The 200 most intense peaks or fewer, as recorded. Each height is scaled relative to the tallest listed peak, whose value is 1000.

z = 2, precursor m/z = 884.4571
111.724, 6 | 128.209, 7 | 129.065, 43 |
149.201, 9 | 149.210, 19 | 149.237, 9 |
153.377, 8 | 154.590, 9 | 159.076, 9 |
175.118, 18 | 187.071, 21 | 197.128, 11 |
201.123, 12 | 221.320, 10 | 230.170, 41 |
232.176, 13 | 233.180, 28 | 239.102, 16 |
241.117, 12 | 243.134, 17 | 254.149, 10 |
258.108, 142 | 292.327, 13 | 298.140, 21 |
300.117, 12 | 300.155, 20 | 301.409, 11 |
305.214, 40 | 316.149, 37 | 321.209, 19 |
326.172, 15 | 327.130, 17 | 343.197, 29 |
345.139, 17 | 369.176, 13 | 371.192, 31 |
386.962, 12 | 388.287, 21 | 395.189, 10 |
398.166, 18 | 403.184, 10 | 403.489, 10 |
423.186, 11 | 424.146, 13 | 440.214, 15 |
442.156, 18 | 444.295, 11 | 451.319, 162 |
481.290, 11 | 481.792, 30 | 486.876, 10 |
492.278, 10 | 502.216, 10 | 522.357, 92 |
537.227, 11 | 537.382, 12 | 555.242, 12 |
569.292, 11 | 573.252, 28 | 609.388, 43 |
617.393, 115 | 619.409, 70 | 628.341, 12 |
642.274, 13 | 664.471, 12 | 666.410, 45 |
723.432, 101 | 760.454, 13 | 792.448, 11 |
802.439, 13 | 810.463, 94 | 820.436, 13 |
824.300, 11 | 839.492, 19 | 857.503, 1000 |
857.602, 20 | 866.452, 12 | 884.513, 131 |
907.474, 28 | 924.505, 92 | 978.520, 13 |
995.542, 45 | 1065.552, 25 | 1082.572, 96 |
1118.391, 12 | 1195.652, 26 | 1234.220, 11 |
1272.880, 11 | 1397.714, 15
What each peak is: 451.319 y1 +K[TMTpro], 522.357 y2 +A, 609.388 y3 +S, 666.410 y4 +G, 723.432 y5 +G, 810.463 y6 +S, 924.505 y7 +N, 995.542 y8 +A, 1082.572 y9 +S, 1195.652 y10 +L, 1397.714 y12 +SD, 258.108 b3 +AGE, 371.192 b4 +I, 573.252 b6 +SD, 792.448 y6-18, 907.474 y7-17, 978.520 y8-17, 1065.552 y9-17, 440.214 b5-18, 555.242 b6-18, 343.197 a4, 298.140 int(ISD-18), 300.155 int(GEI), 316.149 int(ISD), 403.184 int(SDLS), 305.214 cleaved tag
Leading candidate: AGEISDLSANSGGSAK[TMTpro]
Chance of being right: 0.99
Error: +1.4 ppm
Cleavages seen: 12 of 15
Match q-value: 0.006
Species: Mus musculus
Residues whose order the peaks leave open: A1-E3, S5-D6

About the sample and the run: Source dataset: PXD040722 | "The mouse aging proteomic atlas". Taxonomy: Mus musculus. Recorded for this sample: strain: C57BL/6J; genotype: wild type; mixed in run: ages 6, 15, 24 and 30 months. Proteolytic enzyme: trypsin. Note that the instrument was Orbitrap Fusion Lumos.